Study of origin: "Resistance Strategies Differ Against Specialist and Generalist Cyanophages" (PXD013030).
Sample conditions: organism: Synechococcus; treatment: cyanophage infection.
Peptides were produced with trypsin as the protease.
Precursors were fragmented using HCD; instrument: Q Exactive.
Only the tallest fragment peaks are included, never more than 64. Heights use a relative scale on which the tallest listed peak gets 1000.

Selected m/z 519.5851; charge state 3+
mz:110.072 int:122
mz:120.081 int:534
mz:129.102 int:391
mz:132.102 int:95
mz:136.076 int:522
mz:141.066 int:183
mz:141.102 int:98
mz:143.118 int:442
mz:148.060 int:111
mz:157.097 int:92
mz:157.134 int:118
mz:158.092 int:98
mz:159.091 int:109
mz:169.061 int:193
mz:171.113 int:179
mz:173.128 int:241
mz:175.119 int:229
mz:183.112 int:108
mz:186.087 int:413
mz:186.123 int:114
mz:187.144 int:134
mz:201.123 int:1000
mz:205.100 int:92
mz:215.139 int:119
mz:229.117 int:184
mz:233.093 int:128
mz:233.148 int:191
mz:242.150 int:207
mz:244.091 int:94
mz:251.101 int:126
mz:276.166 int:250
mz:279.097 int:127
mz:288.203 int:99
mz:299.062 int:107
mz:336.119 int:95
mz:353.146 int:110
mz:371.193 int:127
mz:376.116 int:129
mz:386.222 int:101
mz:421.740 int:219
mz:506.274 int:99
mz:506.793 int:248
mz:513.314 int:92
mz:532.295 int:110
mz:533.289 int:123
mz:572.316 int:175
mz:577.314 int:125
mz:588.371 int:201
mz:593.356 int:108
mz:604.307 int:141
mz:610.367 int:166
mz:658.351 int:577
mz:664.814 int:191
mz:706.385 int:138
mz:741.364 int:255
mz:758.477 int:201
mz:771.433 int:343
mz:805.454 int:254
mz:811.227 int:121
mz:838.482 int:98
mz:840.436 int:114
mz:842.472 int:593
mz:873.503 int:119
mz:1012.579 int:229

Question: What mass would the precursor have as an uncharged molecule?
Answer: Mass (neutral) 1555.733 Da, computed as (m/z − 1.00728) × 3.

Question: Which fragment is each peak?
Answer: 175.119 y1+, 276.166 y2+, 604.307 y5+, 741.364 y6+, 371.193 y6++, 840.436 y7+, 664.814 y11++, 229.117 b2+, 158.092 y1-NH3+, 201.123 a2+, 376.116 internal DME, 110.072 H immonium

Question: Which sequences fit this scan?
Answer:
1) DLDMELVHAQETR: high, 99%

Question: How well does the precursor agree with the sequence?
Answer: Taking 519.5840 as the calculated m/z, the error equals +2.2 ppm.

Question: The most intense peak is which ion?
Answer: m/z 201.123 is a2+: the first 2 residues (DL), charge 1+, minus CO.

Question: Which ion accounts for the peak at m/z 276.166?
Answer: m/z 276.166 is assigned as y2+, that is, the last 2 residues (TR), charge 1+.

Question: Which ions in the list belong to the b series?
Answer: b2.